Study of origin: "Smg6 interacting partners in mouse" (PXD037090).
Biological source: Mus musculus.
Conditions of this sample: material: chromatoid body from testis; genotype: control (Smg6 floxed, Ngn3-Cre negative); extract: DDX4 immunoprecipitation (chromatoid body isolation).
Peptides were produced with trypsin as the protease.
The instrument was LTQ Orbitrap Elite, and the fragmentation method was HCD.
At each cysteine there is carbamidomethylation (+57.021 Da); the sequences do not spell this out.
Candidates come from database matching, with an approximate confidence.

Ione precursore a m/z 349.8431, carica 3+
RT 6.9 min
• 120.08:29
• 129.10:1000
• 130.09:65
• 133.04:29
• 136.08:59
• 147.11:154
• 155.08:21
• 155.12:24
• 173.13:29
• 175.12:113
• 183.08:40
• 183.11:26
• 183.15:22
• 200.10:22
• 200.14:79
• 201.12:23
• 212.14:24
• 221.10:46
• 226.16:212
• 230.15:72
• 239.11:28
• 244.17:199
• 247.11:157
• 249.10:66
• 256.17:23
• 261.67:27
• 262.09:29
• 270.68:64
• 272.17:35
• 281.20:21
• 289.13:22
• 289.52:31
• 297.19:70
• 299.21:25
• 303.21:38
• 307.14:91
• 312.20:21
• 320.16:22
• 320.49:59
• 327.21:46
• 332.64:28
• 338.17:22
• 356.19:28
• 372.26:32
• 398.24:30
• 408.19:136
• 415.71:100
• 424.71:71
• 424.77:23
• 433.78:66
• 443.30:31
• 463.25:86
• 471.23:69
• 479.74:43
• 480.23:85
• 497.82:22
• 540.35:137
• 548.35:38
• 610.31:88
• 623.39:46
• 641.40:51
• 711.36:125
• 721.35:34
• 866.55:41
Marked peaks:
y1 +R	175.12
y2 +K	303.21
y3 +C	463.25
y4 +F	610.31
y5 +T	711.36
y5++	356.19
y6++ +H	424.71
b2 +AQ	200.10
y6-H2O++	415.71
y7-H2O++	479.74
y7-NH3++	480.23
b2-NH3	183.08
F immonium	120.08
C(cam) immonium	133.04
Peptide call: AQHTFCKR 99%
Monoisotopic mass: 1046.5080 Da | Error: -0.5 ppm | Bond coverage: 6 of 7 | Protein match: Centromere protein V (Cenpv, Q9CXS4) | Location: 188-195 | Protein's organism: Mus musculus | Observed mass: 1046.507 Da